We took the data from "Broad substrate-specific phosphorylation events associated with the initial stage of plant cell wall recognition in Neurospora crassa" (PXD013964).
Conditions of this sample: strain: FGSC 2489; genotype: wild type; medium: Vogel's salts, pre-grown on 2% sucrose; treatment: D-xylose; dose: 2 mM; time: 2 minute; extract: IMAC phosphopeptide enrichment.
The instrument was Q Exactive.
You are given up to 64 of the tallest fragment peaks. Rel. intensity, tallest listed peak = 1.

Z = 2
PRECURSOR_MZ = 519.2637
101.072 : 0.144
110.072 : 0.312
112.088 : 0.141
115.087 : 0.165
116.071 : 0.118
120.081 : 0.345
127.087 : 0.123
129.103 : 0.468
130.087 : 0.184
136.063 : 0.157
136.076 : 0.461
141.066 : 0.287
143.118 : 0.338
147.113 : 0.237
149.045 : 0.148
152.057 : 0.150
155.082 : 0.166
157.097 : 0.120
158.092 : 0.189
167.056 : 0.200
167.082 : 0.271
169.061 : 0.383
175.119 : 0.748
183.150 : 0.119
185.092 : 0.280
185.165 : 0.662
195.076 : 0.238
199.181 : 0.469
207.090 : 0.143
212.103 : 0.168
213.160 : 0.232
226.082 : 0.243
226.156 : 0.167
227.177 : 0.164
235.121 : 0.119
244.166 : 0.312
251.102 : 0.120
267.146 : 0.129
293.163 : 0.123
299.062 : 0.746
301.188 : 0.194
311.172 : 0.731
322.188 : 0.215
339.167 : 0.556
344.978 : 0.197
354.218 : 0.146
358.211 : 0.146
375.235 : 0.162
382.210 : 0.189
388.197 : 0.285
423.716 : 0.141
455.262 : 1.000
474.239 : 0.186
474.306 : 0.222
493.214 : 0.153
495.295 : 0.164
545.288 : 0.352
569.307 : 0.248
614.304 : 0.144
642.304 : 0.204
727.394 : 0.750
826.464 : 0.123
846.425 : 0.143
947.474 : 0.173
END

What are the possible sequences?
IVLS[Phospho]PC[Carbamidomethyl]IR (99%)

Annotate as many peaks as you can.
| m/z | ion |
|---|---|
| 112.088 | immonium R-NH3 |
| 158.092 | y1-NH3 |
| 175.119 | y1 |
| 185.165 | a2 |
| 213.160 | b2 |
| 545.288 | y4 |
| 614.304 | y5-H3PO4 |
| 727.394 | y6-H3PO4 |
| 826.464 | y7-H3PO4 |

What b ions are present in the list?
b2.

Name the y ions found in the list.
y1 and y4.

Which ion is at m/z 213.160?
It is b2 at m/z 213.160: the first 2 residues (IV), charge 1+.

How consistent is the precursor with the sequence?
A theoretical m/z of 519.2643 puts the error at -1.2 ppm.